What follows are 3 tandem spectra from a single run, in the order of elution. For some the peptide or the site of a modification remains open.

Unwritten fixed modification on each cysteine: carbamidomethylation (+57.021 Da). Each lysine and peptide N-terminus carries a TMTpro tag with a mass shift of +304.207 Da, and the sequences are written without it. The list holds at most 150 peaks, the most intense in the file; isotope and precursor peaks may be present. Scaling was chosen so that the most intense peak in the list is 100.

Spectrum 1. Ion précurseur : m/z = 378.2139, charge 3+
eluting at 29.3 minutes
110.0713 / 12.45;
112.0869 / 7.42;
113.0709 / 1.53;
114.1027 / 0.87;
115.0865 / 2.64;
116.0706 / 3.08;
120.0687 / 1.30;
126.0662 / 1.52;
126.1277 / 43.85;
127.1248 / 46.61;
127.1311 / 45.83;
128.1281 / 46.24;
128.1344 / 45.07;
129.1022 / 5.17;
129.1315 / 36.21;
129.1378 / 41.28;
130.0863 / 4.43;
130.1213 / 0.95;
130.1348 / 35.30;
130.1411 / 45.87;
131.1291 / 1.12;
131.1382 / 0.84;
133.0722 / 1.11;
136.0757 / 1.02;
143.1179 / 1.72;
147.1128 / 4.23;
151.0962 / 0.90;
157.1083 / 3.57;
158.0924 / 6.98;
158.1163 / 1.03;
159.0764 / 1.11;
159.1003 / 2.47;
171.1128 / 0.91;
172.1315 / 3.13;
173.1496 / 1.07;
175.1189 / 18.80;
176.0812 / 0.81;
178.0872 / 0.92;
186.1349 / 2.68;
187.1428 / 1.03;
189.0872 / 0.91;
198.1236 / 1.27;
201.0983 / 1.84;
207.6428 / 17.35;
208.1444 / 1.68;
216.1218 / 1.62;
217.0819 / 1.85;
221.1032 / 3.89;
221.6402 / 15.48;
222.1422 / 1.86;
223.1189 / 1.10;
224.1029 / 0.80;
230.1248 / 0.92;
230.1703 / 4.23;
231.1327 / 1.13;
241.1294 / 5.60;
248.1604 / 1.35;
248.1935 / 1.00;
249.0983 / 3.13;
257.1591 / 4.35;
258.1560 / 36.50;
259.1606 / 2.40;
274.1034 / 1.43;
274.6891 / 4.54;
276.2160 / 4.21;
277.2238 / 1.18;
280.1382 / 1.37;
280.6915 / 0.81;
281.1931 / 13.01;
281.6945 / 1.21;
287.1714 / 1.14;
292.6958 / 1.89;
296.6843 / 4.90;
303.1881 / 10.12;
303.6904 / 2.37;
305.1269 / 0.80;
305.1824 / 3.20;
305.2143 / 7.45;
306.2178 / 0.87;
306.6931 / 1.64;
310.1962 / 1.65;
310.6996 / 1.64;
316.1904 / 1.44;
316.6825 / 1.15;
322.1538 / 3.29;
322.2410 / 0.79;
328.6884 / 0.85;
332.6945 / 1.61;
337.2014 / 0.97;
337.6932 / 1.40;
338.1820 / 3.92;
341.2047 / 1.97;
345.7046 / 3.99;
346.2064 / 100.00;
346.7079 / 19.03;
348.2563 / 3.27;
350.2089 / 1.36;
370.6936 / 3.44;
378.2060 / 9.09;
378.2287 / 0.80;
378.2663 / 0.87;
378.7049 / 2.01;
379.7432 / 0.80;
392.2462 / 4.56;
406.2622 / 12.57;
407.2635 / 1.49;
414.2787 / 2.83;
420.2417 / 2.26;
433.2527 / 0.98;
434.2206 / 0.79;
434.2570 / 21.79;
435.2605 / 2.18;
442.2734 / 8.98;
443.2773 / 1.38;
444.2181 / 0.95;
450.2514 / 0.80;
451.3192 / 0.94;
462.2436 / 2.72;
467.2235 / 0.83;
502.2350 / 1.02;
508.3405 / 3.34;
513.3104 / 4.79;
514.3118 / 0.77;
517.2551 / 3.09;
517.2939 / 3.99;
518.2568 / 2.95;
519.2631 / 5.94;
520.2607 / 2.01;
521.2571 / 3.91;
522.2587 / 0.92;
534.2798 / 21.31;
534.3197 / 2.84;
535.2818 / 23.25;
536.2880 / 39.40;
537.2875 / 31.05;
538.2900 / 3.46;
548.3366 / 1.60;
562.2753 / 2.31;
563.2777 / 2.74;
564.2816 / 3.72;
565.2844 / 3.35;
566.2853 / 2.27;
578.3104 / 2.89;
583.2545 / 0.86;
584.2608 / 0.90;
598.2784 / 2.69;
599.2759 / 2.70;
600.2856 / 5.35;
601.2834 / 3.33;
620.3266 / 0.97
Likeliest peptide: none found

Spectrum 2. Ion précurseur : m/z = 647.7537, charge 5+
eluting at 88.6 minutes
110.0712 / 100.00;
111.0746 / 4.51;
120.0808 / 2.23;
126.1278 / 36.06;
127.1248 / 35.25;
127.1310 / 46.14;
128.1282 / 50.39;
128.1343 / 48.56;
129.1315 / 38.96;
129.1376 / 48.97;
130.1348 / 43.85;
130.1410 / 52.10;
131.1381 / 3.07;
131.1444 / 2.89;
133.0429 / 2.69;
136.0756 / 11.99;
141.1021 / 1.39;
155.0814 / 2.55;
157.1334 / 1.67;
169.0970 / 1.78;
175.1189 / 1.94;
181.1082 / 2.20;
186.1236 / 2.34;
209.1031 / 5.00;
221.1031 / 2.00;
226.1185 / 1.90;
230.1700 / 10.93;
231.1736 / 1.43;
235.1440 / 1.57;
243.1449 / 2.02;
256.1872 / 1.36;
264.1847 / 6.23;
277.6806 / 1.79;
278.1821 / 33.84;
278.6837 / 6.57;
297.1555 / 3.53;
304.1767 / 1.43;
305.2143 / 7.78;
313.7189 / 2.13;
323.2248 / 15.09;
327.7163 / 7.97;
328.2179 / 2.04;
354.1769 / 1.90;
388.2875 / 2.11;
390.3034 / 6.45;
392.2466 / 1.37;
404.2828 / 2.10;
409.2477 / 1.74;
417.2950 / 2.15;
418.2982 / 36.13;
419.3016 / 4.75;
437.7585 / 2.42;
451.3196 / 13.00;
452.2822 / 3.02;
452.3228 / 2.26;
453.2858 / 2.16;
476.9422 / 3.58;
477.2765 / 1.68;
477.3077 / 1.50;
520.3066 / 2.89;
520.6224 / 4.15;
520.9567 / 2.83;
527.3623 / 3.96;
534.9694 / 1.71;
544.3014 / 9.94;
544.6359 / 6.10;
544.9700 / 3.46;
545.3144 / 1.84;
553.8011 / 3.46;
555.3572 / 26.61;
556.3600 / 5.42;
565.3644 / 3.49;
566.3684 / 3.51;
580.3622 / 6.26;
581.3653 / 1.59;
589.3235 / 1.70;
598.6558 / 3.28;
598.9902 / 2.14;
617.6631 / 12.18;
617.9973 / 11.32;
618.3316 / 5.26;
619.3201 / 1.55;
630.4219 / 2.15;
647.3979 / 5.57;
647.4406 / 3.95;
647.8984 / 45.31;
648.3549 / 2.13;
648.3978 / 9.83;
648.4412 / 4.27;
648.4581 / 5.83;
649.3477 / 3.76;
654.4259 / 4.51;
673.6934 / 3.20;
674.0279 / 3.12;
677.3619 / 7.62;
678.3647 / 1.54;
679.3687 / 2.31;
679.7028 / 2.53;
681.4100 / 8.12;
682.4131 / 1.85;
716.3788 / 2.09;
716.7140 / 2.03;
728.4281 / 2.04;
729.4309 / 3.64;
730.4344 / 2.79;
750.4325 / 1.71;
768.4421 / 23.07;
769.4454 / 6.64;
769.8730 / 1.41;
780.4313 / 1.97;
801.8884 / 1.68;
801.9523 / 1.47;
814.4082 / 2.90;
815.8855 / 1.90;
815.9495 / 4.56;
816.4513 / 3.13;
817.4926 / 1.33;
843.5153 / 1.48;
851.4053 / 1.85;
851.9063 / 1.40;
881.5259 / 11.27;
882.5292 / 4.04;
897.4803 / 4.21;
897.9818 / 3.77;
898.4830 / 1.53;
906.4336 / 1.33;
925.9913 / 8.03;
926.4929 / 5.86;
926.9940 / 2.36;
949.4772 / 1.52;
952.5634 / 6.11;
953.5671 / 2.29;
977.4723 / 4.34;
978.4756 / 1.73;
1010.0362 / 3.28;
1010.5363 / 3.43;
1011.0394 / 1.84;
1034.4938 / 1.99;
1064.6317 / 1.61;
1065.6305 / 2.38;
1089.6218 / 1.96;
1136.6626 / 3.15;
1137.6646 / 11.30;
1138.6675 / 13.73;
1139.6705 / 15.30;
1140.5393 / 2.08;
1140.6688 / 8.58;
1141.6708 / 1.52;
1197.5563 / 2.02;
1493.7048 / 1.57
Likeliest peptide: not identified

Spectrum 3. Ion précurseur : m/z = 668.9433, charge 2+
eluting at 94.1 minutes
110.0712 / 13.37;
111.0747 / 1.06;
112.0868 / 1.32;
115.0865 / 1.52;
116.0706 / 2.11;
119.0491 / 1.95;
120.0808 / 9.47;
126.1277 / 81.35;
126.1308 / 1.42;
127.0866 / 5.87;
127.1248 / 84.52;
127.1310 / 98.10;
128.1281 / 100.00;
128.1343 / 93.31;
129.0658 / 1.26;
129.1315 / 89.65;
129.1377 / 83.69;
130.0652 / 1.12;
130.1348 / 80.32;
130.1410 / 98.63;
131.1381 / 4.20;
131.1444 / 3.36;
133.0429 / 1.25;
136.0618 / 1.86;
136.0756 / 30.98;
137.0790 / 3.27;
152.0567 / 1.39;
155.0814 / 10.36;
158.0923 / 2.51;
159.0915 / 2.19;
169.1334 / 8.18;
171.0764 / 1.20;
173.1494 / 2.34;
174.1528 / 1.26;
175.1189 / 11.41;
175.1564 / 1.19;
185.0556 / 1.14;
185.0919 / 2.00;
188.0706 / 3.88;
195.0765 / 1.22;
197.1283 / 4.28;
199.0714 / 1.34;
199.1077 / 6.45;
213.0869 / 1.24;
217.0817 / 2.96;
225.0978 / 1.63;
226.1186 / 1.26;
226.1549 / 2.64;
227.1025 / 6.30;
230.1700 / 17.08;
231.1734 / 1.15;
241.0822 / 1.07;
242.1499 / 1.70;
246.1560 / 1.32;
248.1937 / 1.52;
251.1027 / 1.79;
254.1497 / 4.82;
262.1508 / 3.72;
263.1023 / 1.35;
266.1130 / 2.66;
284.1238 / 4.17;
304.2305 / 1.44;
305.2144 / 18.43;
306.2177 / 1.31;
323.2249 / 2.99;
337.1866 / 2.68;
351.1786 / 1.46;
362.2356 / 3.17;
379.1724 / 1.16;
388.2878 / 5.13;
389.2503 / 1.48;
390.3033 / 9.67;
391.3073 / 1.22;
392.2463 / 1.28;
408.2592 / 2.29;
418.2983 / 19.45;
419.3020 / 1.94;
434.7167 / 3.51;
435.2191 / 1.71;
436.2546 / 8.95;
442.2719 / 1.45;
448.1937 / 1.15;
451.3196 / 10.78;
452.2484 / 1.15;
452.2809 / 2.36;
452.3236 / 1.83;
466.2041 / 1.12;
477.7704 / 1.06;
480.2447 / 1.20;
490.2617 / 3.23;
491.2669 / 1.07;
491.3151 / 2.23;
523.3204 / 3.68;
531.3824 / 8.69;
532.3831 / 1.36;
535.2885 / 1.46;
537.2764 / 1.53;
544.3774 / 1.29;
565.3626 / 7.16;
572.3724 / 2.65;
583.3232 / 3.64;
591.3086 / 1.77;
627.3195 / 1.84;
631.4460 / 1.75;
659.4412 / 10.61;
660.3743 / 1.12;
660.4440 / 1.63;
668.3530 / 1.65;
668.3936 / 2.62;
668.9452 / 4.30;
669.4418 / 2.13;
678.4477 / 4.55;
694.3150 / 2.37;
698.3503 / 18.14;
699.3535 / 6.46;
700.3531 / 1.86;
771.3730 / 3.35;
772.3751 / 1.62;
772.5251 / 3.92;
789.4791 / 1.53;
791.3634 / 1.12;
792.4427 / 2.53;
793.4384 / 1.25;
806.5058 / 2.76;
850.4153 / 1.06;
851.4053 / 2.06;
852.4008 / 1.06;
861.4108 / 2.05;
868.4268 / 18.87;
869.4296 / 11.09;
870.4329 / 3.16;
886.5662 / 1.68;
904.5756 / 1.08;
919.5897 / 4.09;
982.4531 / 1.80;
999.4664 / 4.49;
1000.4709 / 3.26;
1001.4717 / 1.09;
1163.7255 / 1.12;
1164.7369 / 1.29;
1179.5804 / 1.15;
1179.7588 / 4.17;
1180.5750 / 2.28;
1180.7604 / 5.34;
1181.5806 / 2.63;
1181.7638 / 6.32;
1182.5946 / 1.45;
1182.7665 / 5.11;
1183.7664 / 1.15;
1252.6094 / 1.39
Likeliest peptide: not identified
A peptide near this m/z would explain some peaks: MFDYTDDPEGPVMPGSHSVER, 4+, precursor 668.31. Ions: 175.12 [y1]; 490.26 [y4]; 583.32 [b2]; 627.32 [y5]; 698.35 [b3]; 771.37 [y7]; 861.41 [b4]; 868.43 [y8]; 999.47 [y9]; 1252.61 [y12]

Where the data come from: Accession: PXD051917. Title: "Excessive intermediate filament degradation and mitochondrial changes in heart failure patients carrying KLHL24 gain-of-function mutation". Species: Homo sapiens. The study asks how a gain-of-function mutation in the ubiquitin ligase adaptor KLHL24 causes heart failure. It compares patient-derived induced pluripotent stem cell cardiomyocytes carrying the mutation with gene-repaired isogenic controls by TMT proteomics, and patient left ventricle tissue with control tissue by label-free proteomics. Proteolytic enzyme: trypsin. Instrument: Orbitrap Exploris 480; fragmentation: HCD.